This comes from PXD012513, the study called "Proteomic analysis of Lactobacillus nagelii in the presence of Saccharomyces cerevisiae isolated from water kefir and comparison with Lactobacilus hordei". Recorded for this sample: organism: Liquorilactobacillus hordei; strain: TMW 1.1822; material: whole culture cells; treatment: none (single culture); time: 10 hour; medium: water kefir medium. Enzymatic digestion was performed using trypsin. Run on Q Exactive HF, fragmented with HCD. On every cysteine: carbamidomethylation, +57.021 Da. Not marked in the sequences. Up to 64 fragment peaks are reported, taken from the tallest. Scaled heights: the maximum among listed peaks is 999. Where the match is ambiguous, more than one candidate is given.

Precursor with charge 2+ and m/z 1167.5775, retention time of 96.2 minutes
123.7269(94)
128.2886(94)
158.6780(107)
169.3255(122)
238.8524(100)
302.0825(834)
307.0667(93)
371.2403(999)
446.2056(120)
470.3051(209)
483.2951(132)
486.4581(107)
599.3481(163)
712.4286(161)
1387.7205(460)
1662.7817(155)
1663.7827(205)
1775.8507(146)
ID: LLNSMIDCPTQDAYIEVPVR
P(correct): 0.90
Modified residues: only the fixed ones | Elemental formula: C101H164N26O33S2 | Theoretical neutral mass: 2333.1396 Da | Cleavages seen: 7 of 19 | Species: Liquorilactobacillus hordei
Ions assigned: y3 (371.2403), LNSM internal (446.2056), y4 (470.3051), y5 (599.3481), y6 (712.4286), y12 (1387.7205), y14 (1662.7817), y14 13C (1663.7827), y15 (1775.8507)